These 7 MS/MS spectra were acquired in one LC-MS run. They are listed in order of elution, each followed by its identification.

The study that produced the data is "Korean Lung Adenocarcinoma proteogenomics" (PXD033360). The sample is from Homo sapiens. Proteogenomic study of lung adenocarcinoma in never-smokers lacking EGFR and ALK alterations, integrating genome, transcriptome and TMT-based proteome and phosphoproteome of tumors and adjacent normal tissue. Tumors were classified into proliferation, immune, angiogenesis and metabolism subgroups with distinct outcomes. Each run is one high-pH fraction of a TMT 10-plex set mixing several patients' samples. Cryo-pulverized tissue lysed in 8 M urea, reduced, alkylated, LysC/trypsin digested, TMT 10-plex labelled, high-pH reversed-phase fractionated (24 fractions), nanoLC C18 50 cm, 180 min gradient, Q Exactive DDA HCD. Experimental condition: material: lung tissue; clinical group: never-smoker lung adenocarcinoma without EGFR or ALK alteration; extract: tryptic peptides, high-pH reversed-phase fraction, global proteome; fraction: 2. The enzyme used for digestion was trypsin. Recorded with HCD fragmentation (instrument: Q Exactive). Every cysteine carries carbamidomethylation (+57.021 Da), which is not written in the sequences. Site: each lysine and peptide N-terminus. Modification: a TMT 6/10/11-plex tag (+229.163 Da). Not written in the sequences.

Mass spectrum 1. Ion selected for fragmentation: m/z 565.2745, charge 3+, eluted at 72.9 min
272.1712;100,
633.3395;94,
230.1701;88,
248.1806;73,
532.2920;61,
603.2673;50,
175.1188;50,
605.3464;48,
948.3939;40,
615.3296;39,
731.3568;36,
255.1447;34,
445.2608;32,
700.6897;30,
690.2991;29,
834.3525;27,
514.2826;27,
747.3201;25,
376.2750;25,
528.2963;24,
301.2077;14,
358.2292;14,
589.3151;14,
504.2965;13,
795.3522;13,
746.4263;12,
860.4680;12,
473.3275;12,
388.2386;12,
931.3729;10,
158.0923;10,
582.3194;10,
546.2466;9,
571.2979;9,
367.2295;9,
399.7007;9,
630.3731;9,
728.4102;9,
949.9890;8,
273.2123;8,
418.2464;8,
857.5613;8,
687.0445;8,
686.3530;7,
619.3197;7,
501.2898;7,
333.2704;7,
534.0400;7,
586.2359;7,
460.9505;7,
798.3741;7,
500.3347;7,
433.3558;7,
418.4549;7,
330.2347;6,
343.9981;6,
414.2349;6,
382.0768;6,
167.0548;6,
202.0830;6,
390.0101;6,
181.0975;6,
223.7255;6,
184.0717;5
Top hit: ASGSTLNSGSGNCPR
P(correct): 0.99
Could also be: none in contention
Fragment matches: 272.1712 (y2), 633.3395 (b5), 230.1701 (tag ion), 532.2920 (b4), 603.2673 (y5), 175.1188 (y1), 605.3464 (a5), 948.3939 (y9), 615.3296 (b5-18), 255.1447 (y2-17), 445.2608 (b3), 690.2991 (y6), 834.3525 (y8), 514.2826 (b4-18), 747.3201 (y7), 301.2077 (b1), 504.2965 (a4), 746.4263 (b6), 860.4680 (b7), 388.2386 (b2), 931.3729 (y9-17), 158.0923 (y1-17), 546.2466 (y4), 728.4102 (b6-18), 273.2123 (a1), 586.2359 (y5-17), 202.0830 (int(NS)), 184.0717 (int(NS-18))

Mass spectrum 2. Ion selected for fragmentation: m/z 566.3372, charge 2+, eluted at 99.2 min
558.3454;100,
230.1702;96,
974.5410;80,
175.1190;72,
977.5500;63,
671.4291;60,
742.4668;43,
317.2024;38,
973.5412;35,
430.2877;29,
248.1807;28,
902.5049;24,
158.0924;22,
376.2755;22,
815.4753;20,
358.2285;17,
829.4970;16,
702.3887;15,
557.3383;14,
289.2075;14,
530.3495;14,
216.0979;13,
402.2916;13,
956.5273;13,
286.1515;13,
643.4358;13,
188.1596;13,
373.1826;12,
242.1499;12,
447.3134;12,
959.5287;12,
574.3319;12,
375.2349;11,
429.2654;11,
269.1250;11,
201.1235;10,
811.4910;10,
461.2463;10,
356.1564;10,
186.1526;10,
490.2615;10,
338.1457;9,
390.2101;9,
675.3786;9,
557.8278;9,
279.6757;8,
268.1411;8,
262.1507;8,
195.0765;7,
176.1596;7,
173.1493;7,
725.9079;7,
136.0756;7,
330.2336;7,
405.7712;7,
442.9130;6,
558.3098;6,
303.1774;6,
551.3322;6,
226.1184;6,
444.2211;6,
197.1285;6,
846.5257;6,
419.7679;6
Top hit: SLQLASQR
P(correct): 0.99
Could also be: none in contention
Fragment matches: 558.3454 (b3), 230.1702 (tag ion), 175.1190 (y1), 671.4291 (b4), 742.4668 (b5), 317.2024 (b1), 430.2877 (b2), 158.0924 (y1-17), 815.4753 (y7), 829.4970 (b6), 702.3887 (y6), 557.3383 (prec-18(2+)), 289.2075 (a1), 530.3495 (a3), 216.0979 (int(SQ)), 402.2916 (a2), 286.1515 (y2-17), 643.4358 (a4), 373.1826 (y3-17), 242.1499 (int(LQ)), 574.3319 (y5), 811.4910 (b6-18), 461.2463 (y4), 390.2101 (y3), 557.8278 (prec-17(2+)), 303.1774 (y2), 444.2211 (y4-17)

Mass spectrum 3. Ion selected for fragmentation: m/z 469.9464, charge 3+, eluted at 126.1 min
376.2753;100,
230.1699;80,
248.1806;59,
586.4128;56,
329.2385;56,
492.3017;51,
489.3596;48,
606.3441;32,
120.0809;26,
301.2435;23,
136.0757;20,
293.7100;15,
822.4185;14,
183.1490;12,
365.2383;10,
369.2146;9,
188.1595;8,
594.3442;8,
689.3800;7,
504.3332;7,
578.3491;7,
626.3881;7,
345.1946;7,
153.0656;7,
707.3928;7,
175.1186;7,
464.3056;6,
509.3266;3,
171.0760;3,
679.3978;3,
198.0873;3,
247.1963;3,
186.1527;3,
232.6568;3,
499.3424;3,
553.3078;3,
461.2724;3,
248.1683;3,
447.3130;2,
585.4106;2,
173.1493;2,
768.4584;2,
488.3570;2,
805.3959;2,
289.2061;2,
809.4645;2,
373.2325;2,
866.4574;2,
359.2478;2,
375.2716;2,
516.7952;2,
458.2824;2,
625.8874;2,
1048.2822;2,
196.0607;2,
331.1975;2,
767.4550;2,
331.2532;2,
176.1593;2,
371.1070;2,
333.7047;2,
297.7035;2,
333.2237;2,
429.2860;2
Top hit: VYNTDPLK
P(correct): 0.99
Could also be: none in contention
Fragment matches: 376.2753 (y1), 230.1699 (tag ion), 586.4128 (y3), 329.2385 (b1), 492.3017 (b2), 489.3596 (y2), 606.3441 (b3), 301.2435 (a1), 136.0757 (imm. Y), 293.7100 (y3(2+)), 822.4185 (b5), 689.3800 (b4-18), 578.3491 (a3), 707.3928 (b4), 464.3056 (a2), 679.3978 (a4), 805.3959 (b5-17), 359.2478 (y1-17)

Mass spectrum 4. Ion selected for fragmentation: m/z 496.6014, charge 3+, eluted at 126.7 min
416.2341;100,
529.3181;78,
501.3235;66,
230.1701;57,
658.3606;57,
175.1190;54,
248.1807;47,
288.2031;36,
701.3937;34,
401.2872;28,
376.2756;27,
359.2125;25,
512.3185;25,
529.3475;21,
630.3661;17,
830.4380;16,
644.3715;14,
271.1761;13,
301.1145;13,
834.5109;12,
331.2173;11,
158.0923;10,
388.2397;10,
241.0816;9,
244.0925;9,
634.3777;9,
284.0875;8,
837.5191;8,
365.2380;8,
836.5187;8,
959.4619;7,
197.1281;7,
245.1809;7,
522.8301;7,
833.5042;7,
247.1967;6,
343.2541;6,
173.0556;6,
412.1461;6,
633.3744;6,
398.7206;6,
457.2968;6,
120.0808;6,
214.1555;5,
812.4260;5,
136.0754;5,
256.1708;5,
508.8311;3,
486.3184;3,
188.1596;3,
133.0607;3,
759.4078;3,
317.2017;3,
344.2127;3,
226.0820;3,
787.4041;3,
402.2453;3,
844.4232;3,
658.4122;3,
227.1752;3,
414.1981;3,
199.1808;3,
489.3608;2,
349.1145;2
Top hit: EGLEEGDQILR
P(correct): 0.99
Could also be: none in contention
Fragment matches: 416.2341 (b2), 529.3181 (b3), 501.3235 (a3), 230.1701 (tag ion), 658.3606 (b4), 175.1190 (y1), 288.2031 (y2), 701.3937 (y6), 401.2872 (y3), 359.2125 (b1), 512.3185 (y4-17), 529.3475 (y4), 630.3661 (a4), 830.4380 (y7), 644.3715 (y5), 271.1761 (y2-17), 301.1145 (int(GDQ)), 331.2173 (a1), 158.0923 (y1-17), 388.2397 (a2), 244.0925 (int(DQ)), 173.0556 (int(GD)), 812.4260 (y7-18), 759.4078 (a5), 787.4041 (b5), 844.4232 (b6), 227.1752 (int(IL)), 414.1981 (int(GDQI)), 199.1808 (int(IL-28))

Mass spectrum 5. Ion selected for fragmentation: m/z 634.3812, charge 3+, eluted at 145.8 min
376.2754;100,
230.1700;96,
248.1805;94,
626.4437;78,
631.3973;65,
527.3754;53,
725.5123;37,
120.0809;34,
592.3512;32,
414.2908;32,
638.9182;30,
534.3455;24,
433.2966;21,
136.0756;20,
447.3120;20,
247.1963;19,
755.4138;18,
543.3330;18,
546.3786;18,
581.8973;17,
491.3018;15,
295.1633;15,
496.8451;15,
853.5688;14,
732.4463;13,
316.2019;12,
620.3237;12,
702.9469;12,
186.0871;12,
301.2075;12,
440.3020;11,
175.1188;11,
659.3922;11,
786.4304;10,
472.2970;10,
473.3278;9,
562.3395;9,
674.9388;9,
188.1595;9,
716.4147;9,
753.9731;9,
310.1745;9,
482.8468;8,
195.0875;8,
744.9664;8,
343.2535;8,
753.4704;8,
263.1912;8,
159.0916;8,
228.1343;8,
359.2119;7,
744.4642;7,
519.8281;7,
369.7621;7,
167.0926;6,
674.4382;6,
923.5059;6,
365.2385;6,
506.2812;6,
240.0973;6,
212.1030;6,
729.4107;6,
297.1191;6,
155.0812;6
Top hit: ALIVVQQGMTPSAK
P(correct): 0.99
Could also be: none in contention
Fragment matches: 376.2754 (y1), 230.1700 (tag ion), 626.4437 (b4), 631.3973 (y4), 527.3754 (b3), 725.5123 (b5), 414.2908 (b2), 534.3455 (y3), 447.3120 (y2), 853.5688 (b6), 732.4463 (y5), 316.2019 (y4(2+)), 301.2075 (b1)

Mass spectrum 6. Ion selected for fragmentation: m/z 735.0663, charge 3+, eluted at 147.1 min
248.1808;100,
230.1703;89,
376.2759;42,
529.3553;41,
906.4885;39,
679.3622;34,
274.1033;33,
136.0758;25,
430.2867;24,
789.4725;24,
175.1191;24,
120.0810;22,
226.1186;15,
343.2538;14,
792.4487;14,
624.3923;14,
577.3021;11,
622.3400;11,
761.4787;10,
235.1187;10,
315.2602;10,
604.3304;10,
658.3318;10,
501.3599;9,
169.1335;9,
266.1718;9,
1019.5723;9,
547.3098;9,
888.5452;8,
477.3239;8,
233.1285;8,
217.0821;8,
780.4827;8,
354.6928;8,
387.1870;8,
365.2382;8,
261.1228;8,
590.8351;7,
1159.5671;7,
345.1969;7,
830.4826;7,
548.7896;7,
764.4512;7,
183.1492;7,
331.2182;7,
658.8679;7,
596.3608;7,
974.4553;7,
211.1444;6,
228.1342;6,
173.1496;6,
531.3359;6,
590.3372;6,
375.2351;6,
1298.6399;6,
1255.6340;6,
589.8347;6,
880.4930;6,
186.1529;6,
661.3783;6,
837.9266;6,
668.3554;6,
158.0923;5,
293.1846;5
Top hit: LSVPYVPQVTDEDRLSR
P(correct): 0.99
Could also be: none in contention
Fragment matches: 230.1703 (tag ion), 529.3553 (b3), 136.0758 (imm. Y), 430.2867 (b2), 789.4725 (b5), 175.1191 (y1), 343.2538 (b1), 761.4787 (a5), 315.2602 (a1), 658.3318 (y11(2+)), 501.3599 (a3), 266.1718 (y4(2+)), 888.5452 (b6), 974.4553 (y8-17), 531.3359 (y4), 375.2351 (y3), 1298.6399 (y11-17), 837.9266 (y14(2+)), 158.0923 (y1-17)

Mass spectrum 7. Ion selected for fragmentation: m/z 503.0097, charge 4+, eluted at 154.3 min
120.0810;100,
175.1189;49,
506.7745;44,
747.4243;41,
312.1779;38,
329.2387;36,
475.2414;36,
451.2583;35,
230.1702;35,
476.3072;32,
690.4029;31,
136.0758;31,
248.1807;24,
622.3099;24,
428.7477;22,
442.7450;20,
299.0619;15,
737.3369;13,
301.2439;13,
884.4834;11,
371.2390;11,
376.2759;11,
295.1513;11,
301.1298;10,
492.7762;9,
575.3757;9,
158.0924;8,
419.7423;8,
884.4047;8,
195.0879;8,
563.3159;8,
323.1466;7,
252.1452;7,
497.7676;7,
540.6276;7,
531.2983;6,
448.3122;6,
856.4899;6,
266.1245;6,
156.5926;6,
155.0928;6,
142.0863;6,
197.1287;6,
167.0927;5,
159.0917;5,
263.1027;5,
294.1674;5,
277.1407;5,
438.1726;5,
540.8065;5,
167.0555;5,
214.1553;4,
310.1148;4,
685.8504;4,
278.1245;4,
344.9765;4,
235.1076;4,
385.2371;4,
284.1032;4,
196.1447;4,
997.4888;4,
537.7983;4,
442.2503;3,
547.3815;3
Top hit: VFVDGHQLFDFYHR
P(correct): 0.99
Could also be: none in contention
Fragment matches: 120.0810 (imm. F), 175.1189 (y1), 506.7745 (b7(2+)), 747.4243 (b5), 312.1779 (y2), 329.2387 (b1), 475.2414 (y3), 230.1702 (tag ion), 476.3072 (b2), 690.4029 (b4), 136.0758 (imm. Y), 622.3099 (y4), 442.7450 (b6(2+)), 737.3369 (y5), 301.2439 (a1), 884.4834 (b6), 295.1513 (y2-17), 301.1298 (int(YH)), 575.3757 (b3), 158.0924 (y1-17), 884.4047 (y6), 195.0879 (int(GH)), 563.3159 (b8(2+)), 323.1466 (int(GHQ)), 497.7676 (b7-18(2+)), 448.3122 (a2), 856.4899 (a6), 266.1245 (int(HQ)), 156.5926 (y2(2+)), 167.0927 (int(GH-28)), 263.1027 (int(FD)), 294.1674 (y2-18), 438.1726 (int(DGHQ)), 310.1148 (int(DGH)), 685.8504 (b10-17(2+)), 235.1076 (int(FD-28)), 997.4888 (y7), 547.3815 (a3)